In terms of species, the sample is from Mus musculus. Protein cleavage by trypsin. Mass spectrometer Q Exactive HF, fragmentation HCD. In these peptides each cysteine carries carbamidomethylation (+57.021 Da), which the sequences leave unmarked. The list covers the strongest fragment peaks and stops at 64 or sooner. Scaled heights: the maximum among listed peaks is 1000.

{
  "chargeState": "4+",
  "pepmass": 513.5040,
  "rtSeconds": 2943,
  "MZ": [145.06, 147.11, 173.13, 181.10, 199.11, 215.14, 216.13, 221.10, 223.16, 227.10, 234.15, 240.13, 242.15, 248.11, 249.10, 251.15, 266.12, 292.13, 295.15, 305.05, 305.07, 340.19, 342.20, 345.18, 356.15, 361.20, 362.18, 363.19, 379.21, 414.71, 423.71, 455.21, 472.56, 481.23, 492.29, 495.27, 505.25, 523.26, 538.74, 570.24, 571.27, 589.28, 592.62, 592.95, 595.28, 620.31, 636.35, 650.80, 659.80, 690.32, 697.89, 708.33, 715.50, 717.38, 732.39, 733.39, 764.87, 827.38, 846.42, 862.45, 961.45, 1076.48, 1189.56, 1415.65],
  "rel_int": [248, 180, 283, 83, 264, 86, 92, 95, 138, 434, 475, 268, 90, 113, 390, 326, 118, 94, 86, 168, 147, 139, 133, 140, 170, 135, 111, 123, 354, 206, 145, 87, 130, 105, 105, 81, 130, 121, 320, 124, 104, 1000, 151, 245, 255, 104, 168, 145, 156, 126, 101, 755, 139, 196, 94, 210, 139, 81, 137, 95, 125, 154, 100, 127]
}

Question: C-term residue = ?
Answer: K = lysine.

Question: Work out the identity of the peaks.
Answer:
* 147.11 = y1
* 234.15 = y2
* 363.19 = y3
* 589.28 = y5
* 295.15 = y5++
* 717.38 = y6
* 846.42 = y7
* 423.71 = y7++
* 961.45 = y8
* 481.23 = y8++
* 1076.48 = y9
* 538.74 = y9++
* 1189.56 = y10
* 595.28 = y10++
* 659.80 = y11++
* 1415.65 = y12
* 708.33 = y12++
* 472.56 = y12+++
* 764.87 = y13++
* 145.06 = b2
* 523.26 = b5
* 636.35 = b6
* 733.39 = b7
* 862.45 = b8
* 216.13 = y2-H2O
* 345.18 = y3-H2O
* 571.27 = y5-H2O
* 414.71 = y7-H2O++
* 650.80 = y11-H2O++
* 240.13 = b3-H2O
* 505.25 = b5-H2O
* 199.11 = int(PE-CO)
* 223.16 = int(HL-CO)
* 227.10 = int(PE)
* 242.15 = int(IQ)
* 251.15 = int(HL)
* 266.12 = int(QH)
* 340.19 = int(LPE)
* 356.15 = int(PEE)
* 379.21 = int(IQH)
* 455.21 = int(PELD)
* 492.29 = int(IQHL)
* 570.24 = int(PELDD)

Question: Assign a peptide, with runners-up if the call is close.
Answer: GSIQHLPELDDEKPEESK 99%